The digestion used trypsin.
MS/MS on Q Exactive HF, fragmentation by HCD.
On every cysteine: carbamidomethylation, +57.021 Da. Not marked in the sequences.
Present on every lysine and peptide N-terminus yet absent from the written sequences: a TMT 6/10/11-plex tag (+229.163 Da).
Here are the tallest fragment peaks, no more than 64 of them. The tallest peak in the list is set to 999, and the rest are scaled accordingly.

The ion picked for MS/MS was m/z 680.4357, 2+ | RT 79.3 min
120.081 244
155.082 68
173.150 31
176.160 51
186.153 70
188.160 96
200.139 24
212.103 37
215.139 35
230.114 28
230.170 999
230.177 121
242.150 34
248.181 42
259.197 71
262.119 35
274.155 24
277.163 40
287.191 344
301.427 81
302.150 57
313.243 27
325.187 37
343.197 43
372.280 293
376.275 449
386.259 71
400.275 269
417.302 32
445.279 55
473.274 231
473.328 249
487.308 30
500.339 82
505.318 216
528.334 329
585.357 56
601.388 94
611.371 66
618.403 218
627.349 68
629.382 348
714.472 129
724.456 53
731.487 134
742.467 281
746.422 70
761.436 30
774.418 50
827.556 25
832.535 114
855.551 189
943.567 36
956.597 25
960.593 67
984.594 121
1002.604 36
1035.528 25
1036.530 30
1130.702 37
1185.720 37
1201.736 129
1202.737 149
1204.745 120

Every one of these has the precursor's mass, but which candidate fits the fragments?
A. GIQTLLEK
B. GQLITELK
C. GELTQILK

Choose A, GIQTLLEK.

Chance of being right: 99%
Marked peaks:
212.103  QT-H2O internal
215.139  TL internal
230.114  QT internal
230.170  intact tag
242.150  IQ internal
259.197  a1
287.191  b1
325.187  IQT-H2O internal
343.197  IQT internal
372.280  a2
376.275  y1
400.275  b2
487.308  y2-H2O
500.339  a3
505.318  y2
528.334  b3
601.388  a4
611.371  b4-H2O
618.403  y3
629.382  b4
714.472  a5
724.456  b5-H2O
731.487  y4
742.467  b5
827.556  a6
832.535  y5
855.551  b6
943.567  y6-NH3
956.597  a7
960.593  y6
984.594  b7